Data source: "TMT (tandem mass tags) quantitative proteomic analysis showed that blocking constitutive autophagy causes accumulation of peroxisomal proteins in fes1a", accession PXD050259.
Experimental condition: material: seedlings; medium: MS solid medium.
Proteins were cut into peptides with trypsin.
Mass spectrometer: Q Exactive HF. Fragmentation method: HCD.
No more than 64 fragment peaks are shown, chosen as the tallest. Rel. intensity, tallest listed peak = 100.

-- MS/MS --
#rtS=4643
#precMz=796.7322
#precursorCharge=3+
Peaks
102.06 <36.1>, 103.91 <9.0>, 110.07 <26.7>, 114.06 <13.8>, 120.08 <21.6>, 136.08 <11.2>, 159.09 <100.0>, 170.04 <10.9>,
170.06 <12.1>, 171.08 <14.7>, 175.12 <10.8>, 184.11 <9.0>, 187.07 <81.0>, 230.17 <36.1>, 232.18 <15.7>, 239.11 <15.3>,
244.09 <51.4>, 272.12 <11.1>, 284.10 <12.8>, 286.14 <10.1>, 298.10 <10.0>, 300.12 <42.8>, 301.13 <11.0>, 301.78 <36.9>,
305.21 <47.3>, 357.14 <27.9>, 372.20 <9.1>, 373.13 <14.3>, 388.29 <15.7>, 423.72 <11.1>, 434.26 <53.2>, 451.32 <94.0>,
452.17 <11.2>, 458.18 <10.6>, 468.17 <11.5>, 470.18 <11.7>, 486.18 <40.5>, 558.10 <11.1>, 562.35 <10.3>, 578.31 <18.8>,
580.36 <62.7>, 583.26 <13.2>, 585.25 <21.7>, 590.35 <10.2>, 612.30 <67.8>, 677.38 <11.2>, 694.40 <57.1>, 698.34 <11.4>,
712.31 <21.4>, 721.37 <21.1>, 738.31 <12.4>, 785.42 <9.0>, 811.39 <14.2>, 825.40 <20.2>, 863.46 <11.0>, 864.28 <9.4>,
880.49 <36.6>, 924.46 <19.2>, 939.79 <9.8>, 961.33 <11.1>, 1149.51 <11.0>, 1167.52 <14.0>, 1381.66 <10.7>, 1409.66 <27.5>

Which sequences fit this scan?
1. (ac)-AGEGEVIAC(cam)HTLEVWNEK(tmtpro) - 0.99

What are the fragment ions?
[(451.32, "y1"), (580.36, "y2"), (694.40, "y3"), (880.49, "y4"), (114.06, "b1"), (171.08, "b2"), (300.12, "b3"), (357.14, "b4"), (486.18, "b5"), (585.25, "b6"), (698.34, "b7"), (1167.52, "b11"), (1409.66, "b13"), (562.35, "y2-H2O"), (677.38, "y3-NH3"), (863.46, "y4-NH3"), (468.17, "b5-H2O"), (1149.51, "b11-H2O"), (272.12, "a3"), (187.07, "int(GE)"), (239.11, "int(HT)"), (244.09, "int(NE)"), (286.14, "int(GEV)"), (298.10, "int(C(cam)H)"), (373.13, "int(GEGE)"), (102.06, "Imm-E"), (110.07, "Imm-H"), (159.09, "Imm-W"), (305.21, "intact tag")]

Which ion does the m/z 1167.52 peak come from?
Assignment for m/z 1167.52: b11, i.e. the first 11 residues (AGEGEVIACHT), charge 1+.

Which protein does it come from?
Thioredoxin H5 (TRX5, Q39241), residues 2 to 19.

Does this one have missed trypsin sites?
Zero missed sites.

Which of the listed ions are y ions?
y1, y2, y3 and y4.